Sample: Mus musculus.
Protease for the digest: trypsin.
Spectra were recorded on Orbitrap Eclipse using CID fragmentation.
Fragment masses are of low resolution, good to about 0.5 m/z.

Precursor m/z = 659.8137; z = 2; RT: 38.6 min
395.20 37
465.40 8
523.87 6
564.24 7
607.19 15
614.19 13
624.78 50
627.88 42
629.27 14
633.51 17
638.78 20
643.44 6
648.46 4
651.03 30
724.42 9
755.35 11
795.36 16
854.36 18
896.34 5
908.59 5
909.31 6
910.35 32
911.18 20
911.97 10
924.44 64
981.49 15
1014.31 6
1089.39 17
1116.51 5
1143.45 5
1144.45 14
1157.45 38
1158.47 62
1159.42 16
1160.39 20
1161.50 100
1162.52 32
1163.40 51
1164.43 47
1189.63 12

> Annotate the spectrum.
y3+ = 395.20 | y6+ = 755.35 | y7+ = 854.36 | b1+ = 465.40 | b2+ = 564.24 | b3+ = 724.42 | b4+ = 795.36 | b5+ = 924.44 | b6+ = 981.49 | b7+ = 1144.45 | a5+ = 896.34 | a7+ = 1116.51 | parent-H2O++ = 651.03

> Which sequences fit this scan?
[TMTpro]-C[Carbamidomethyl]VC[Carbamidomethyl]AEGYR
Assignment confidence: 99%